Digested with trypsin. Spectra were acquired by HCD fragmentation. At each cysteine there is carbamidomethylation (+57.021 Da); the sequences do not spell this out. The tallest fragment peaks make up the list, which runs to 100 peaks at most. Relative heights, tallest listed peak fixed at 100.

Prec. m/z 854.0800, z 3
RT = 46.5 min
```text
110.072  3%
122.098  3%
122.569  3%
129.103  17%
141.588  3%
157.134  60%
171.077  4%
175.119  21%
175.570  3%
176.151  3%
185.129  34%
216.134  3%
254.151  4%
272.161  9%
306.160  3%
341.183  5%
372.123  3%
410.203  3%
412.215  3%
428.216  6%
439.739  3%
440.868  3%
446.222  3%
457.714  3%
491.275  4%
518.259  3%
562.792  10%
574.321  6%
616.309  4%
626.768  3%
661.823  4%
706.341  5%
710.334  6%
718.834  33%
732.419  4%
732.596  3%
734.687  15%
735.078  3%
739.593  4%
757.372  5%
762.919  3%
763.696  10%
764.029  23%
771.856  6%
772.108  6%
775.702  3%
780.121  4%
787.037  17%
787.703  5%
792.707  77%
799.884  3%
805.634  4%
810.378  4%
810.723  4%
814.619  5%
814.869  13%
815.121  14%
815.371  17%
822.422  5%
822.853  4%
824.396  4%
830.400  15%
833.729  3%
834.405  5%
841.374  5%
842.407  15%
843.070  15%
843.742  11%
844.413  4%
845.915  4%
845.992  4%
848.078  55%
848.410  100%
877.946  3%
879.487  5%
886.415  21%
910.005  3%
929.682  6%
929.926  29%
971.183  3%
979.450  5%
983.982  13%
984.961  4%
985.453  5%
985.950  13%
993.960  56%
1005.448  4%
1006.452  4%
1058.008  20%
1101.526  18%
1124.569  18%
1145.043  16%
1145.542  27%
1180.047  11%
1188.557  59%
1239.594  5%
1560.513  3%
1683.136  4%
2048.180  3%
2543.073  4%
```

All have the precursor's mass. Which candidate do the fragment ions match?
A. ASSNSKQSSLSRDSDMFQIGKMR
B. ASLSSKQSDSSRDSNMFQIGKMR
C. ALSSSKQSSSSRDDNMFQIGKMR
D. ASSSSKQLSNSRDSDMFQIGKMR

C (ALSSSKQSSSSRDDNMFQIGKMR). A count of matched b and y ions gives 7 for A, 18 for B, 21 for C and 7 for D.

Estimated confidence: almost certain
Peak labels: 157.134 a2; 175.119 y1; 185.129 b2; 216.134 SK internal; 254.151 b3-H2O; 272.161 b3; 306.160 y2; 341.183 b4-H2O; 428.216 b5-H2O; 446.222 b5; 491.275 y4; 562.792 y9++; 574.321 b6; 718.834 b14++; 732.419 y6; 763.696 y20+++; 764.029 y20+++ 13C; 792.707 y21+++; 830.400 y22+++; 841.374 b16++; 848.078 parent-H2O+++; 848.410 parent-NH3+++; 879.487 y7; 886.415 y15++; 929.926 y16++; 984.961 y17-H2O++; 985.453 y17-NH3++; 993.960 y17++; 1058.008 y18++; 1101.526 y19++; 1124.569 y9; 1145.043 y20++; 1145.542 y20++ 13C; 1180.047 y21-NH3++; 1188.557 y21++; 1239.594 y10